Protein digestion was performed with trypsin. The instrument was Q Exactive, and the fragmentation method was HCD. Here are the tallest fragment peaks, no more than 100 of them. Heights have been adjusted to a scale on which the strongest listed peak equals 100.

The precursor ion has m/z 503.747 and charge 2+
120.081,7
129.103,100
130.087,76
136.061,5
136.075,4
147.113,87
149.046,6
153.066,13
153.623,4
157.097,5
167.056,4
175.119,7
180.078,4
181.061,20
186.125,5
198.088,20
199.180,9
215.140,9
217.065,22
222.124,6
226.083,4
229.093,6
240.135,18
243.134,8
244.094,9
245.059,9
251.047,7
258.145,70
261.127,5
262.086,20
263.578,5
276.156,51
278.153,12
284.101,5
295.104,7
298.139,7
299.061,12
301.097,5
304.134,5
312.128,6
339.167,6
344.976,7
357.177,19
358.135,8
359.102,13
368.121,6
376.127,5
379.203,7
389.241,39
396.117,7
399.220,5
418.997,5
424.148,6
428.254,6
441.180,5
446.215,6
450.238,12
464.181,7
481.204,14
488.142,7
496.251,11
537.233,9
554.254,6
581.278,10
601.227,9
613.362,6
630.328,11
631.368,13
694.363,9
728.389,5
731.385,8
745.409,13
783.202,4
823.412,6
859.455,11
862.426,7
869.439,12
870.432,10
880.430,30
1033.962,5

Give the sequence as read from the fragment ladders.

The neutral mass calculated from the precursor m/z 503.747 and charge 2+ is 1005.479 Da.

y series, read from the C-terminus, starting from water plus a proton (19.018):
y1 147.113: +128.095 = K
y2 276.156: +129.043 = E
y3 389.241: +113.085 = L/I
y5 631.368: +242.127 = possibly E + L/I, or K + N
y6 745.409: +114.041 = N
y7 859.455: +114.046 = N
The gap from the last y ion to the whole peptide (MH+) is 147.03, which corresponds to M(+15.99)

Reading the b ions from the N-terminus, with a proton (1.007) as the start:
b2 262.086: +261.079 = possibly C(+57.02) + T, or M(+15.99) + N
b3 376.127: +114.041 = N

Sequence with mass gaps: M[+15.9949]NN{242.127}LEK. I and L are not distinguished.

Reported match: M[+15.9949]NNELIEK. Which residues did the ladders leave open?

The gap of 242.127 is EL, calculated 242.127.
Its calculated mass is 1005.480 Da, and the precursor gives 1005.479.

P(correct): 99%
Ion assignments: y1-H2O (129.103), y1-NH3 (130.087), y1 (147.113), b2-CH4SO (198.088), internal EL-CO (215.140), internal NE-H2O (226.083), internal NN (229.093), internal EL (243.134), internal NE (244.094), b2-NH3 (245.059), y2-H2O (258.145), b2 (262.086), y2 (276.156), b3-CH4SO (312.128), internal NEL-H2O (339.167), internal NEL (357.177), internal NNE (358.135), b3-NH3 (359.102), b3 (376.127), y3 (389.241), b4-NH3 (488.142), b5-CH4SO (554.254), b5-NH3 (601.227), y5-H2O (613.362), y5 (631.368), y6-NH3 (728.389), y6 (745.409), y7 (859.455)